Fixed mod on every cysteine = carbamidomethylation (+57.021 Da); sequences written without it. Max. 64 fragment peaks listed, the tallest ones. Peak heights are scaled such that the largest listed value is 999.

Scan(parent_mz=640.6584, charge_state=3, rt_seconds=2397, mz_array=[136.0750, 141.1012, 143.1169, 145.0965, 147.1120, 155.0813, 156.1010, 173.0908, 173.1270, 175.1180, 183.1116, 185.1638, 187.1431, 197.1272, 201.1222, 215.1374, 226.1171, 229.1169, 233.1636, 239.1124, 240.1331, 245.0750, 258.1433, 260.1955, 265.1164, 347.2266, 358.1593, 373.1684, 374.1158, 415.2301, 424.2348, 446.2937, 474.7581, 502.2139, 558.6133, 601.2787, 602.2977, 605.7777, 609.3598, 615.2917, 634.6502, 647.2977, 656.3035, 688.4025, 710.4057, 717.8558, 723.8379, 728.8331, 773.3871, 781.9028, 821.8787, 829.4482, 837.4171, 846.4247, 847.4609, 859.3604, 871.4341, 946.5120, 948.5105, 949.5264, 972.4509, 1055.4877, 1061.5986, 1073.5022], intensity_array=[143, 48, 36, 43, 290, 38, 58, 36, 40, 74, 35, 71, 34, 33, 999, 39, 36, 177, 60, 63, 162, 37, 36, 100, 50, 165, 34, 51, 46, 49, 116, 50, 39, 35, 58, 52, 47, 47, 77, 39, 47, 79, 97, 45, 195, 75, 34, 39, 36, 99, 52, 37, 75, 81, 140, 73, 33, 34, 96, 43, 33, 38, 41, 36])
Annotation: 136.0750 = imm(Y) | 147.1120 = y1 | 201.1222 = a2 | 215.1374 = y4-NH3²⁺ | 229.1169 = b2 | 239.1124 = int. TH | 240.1331 = int. EK-H2O | 245.0750 = int. DE | 258.1433 = int. EK | 260.1955 = y2 | 265.1164 = int. TY | 347.2266 = y3 | 358.1593 = b3 | 373.1684 = int. EKD | 374.1158 = int. DEE | 415.2301 = y7-H2O²⁺ | 424.2348 = y7²⁺ | 446.2937 = y4 | 474.7581 = y8²⁺ | 502.2139 = int. EKDE | 601.2787 = b5 | 605.7777 = b10²⁺ | 609.3598 = y5 | 634.6502 = p-H2O³⁺ | 647.2977 = b11-H2O²⁺ | 656.3035 = b11²⁺ | 710.4057 = y6 | 717.8558 = y12²⁺ | 728.8331 = b12-H2O²⁺ | 773.3871 = y13-NH3²⁺ | 781.9028 = y13²⁺ | 821.8787 = b14-H2O²⁺ | 829.4482 = y7-H2O | 837.4171 = y14-H2O²⁺ | 846.4247 = y14²⁺ | 847.4609 = y7 | 859.3604 = b7 | 948.5105 = y8 | 972.4509 = b8 | 1055.4877 = b9-H2O | 1061.5986 = y9 | 1073.5022 = b9
Likeliest peptide: DIEKDEELTHTYVSLK
Probability correct: 99%
Theoretical neutral mass: 1918.9524 Da
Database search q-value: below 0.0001

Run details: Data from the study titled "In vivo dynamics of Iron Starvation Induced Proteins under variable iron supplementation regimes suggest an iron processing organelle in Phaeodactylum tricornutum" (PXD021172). The sample analysed here came from Phaeodactylum tricornutum. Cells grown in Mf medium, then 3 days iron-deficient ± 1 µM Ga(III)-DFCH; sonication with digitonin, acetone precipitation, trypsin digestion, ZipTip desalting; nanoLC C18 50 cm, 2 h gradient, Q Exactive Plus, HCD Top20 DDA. Experimental condition: material: cells. Proteolysis: trypsin. Instrument: Q Exactive Plus.